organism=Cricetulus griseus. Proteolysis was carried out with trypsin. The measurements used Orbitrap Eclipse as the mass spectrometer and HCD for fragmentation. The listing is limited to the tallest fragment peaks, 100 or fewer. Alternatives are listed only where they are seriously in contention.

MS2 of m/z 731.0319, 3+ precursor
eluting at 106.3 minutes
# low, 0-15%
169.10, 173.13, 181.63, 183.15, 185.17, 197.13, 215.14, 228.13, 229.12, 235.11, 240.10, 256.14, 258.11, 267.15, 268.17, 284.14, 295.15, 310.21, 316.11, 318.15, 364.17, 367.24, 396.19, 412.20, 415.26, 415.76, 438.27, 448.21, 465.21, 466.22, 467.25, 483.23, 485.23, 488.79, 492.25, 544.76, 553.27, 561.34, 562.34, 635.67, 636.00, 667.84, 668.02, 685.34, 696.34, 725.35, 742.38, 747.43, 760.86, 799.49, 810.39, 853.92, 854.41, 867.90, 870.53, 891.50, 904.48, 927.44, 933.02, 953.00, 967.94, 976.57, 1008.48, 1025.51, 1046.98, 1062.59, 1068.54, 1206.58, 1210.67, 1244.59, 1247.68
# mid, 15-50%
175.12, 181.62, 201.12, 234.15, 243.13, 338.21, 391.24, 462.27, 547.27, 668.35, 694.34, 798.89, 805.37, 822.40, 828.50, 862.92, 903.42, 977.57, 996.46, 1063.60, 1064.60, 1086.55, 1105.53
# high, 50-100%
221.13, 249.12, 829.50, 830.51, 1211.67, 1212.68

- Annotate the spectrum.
  y(2) +SK (234.15) | y(5) +PTD (547.27) | y(6) +F (694.34) | y(7) +Q (822.40) | y(8) +W (1008.48) | y(9) +P (1105.53) | y(9)^2 (553.27) | y(10) +T (1206.58) | y(11)^2 +K (667.84) | y(12)^2 +D (725.35) | y(13)^2 +F (798.89) | y(14)^2 +Q (862.92) | y(15)^2 +E (927.44) | b(3) +[Gln->pyro-Glu]-QLL (338.21) | b(4) +E (467.25) | b(6) +QF (742.38) | b(9) +DKT (1086.55) | b(11)^2 +PW (685.34) | y(7)-NH3 (805.37) | y(9)-NH3^2 (544.76) | y(14)-H2O^2 (853.92) | y(14)-NH3^2 (854.41) | b(9)-H2O (1068.54) | a(2) (197.13) | a(3) (310.21) | int PWQ (412.20) | int FDKT (492.25)

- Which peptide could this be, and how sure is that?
  [Gln->pyro-Glu]-QLLEQFDKTPWQFPTDSK, near certain, 99%

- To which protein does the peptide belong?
  2-hydroxyacyl-CoA lyase 1 (Hacl1, A0A9J7F2L4), residues 328 to 345 (shared; other genes: 1).